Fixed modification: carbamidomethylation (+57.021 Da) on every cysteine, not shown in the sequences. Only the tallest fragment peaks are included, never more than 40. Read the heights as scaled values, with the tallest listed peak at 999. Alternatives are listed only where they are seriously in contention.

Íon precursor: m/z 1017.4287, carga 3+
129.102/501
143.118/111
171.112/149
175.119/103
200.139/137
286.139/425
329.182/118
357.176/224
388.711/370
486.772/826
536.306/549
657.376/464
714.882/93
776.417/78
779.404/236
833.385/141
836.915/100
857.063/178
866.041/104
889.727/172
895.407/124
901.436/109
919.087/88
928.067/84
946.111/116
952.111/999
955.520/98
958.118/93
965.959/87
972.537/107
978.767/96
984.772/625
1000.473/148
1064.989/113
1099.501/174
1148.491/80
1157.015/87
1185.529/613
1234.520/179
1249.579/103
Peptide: VADAKGDS[+79.9663]ES[+79.9663]EEDEDLEVPVPSRFNR
Match confidence: 0.99
Modified residues: phosphorylation on S8 and phosphorylation on S10 | Theoretical neutral mass: 3049.2591 Da | Mass error: +1.7 ppm | Backbone bonds with an ion: 13 of 25 | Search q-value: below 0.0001
Peak assignments: [(175.119, "y1 +R"), (776.417, "y6"), (388.711, "y6++"), (972.537, "y8 +PV"), (486.772, "y8++"), (536.306, "y9++ +V"), (657.376, "y11++ +LE"), (714.882, "y12++ +D"), (779.404, "y13++ +E"), (836.915, "y14++ +D"), (901.436, "y15++ +E"), (965.959, "y16++ +E"), (171.112, "b2 +VA"), (286.139, "b3 +D"), (357.176, "b4 +A"), (1000.473, "y17-H3PO4++"), (1064.989, "y18-H3PO4++"), (1148.491, "y19-H3PO4++"), (1234.520, "y21-H3PO4++"), (143.118, "a2"), (329.182, "a4"), (984.772, "prec-H3PO4+++"), (200.139, "int. AK")]

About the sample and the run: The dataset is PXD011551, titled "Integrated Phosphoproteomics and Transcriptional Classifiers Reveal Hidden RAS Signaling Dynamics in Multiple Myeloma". The material is from Homo sapiens. The sample: health: multiple myeloma; strain: MM.1S; extract: phosphopeptide enrichment (Fe3+-IMAC). The digesting enzyme was trypsin. Peptides were fragmented with HCD and the spectra were recorded on Q Exactive Plus.